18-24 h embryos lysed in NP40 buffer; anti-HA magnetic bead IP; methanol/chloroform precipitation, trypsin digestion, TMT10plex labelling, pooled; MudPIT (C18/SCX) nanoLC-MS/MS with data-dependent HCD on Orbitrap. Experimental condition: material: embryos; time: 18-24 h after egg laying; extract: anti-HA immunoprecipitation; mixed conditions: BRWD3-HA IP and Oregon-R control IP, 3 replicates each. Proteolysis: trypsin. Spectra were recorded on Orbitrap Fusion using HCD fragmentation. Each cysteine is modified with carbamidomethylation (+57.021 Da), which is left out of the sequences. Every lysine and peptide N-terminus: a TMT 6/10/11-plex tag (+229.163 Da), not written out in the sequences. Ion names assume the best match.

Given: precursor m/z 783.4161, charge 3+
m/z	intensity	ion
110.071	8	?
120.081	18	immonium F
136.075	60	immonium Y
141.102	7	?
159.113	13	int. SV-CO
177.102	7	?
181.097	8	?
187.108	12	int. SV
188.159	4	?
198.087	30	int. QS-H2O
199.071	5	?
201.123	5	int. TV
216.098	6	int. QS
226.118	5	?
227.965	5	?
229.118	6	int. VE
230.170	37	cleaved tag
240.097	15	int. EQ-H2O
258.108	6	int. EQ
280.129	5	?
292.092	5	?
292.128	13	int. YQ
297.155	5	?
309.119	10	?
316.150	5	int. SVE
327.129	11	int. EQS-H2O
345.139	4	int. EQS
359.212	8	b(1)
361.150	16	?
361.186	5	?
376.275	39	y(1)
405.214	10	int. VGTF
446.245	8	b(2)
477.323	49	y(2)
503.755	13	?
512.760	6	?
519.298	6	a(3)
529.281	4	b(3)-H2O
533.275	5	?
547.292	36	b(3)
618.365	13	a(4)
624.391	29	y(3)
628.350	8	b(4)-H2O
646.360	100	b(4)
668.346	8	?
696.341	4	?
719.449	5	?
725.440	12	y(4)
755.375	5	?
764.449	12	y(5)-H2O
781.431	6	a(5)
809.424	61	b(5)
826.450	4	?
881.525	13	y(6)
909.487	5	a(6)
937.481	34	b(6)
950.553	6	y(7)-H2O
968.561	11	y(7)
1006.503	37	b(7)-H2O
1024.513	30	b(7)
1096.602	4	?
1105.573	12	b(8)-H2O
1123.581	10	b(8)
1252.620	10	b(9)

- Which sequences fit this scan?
  ESTVYQSVEQSVGTFTK
Posterior probability: 99%
Not ruled out: nothing close

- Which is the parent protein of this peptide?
  Uncharacterized protein, isoform O (BcDNA:RH27395, A0A0B4K897), residues 243 to 259 (other genes whose proteins hold it: 3).

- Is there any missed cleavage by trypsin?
  No missed cleavages.

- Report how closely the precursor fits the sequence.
  The m/z should be 783.4177 in theory, so the error is -2.1 ppm.